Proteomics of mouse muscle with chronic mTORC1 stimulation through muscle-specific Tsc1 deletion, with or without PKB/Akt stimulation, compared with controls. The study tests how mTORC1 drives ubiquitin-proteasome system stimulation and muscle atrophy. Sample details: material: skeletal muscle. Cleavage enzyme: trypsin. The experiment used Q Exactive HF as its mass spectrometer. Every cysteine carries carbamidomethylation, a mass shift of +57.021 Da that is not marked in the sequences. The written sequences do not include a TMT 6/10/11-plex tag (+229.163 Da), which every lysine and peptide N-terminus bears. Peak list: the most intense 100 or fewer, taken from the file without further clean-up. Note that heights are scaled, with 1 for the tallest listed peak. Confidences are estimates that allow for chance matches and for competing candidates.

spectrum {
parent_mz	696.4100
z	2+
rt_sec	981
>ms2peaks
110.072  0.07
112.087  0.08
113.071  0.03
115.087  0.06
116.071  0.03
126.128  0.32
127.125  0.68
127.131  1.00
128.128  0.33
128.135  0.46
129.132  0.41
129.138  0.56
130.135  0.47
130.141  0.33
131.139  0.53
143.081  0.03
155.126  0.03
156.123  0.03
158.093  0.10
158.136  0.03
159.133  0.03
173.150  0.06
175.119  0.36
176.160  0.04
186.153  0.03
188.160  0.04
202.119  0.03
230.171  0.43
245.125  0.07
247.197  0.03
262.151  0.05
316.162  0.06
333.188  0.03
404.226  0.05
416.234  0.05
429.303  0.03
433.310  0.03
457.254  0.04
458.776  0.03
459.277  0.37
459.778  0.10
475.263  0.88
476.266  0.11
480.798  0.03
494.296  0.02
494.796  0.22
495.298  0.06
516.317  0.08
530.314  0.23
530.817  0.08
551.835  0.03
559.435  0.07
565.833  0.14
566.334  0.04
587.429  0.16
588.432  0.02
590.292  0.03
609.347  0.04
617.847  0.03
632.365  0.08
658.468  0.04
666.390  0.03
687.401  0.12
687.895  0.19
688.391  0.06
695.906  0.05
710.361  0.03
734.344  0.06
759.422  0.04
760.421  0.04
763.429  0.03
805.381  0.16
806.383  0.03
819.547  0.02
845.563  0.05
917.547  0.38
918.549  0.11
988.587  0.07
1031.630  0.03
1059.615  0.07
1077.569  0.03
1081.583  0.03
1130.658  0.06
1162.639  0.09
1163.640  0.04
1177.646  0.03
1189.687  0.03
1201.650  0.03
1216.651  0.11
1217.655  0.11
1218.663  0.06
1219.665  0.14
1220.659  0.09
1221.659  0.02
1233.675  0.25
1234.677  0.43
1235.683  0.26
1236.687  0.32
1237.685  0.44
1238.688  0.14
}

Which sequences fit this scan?
#1 KAGSDAAASR (confidence 0.99)

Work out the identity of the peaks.
| m/z | ion |
|---|---|
| 112.087 | imm(R-NH3) |
| 115.087 | AA-CO internal |
| 126.128 | reporter |
| 127.125 | reporter |
| 127.131 | reporter |
| 128.128 | reporter |
| 128.135 | reporter |
| 129.132 | reporter |
| 129.138 | reporter |
| 130.135 | reporter |
| 130.141 | reporter |
| 131.139 | reporter |
| 143.081 | AA internal |
| 158.093 | y1-NH3 |
| 175.119 | y1 |
| 230.171 | tag ion |
| 245.125 | y2-NH3 |
| 262.151 | y2 |
| 316.162 | y3-NH3 |
| 333.188 | y3 |
| 404.226 | y4 |
| 457.254 | y5-H2O |
| 459.277 | b5^2+ |
| 459.778 | b5^2+ M+1 |
| 475.263 | y5 |
| 476.266 | y5 M+1 |
| 494.796 | b6^2+ |
| 495.298 | b6^2+ M+1 |
| 530.314 | b7^2+ |
| 530.817 | b7^2+ M+1 |
| 559.435 | a1 |
| 565.833 | b8^2+ |
| 566.334 | b8^2+ M+1 |
| 587.429 | b1 |
| 588.432 | b1 M+1 |
| 590.292 | y6 |
| 609.347 | b9^2+ |
| 658.468 | b2 |
| 687.401 | precursor-H2O^2+ |
| 687.895 | precursor-NH3^2+ |
| 688.391 | precursor-NH3^2+ M+1 |
| 734.344 | y8 |
| 805.381 | y9 |
| 806.383 | y9 M+1 |
| 917.547 | b5 |
| 918.549 | b5 M+1 |
| 988.587 | b6 |
| 1031.630 | a7 |
| 1059.615 | b7 |
| 1130.658 | b8 |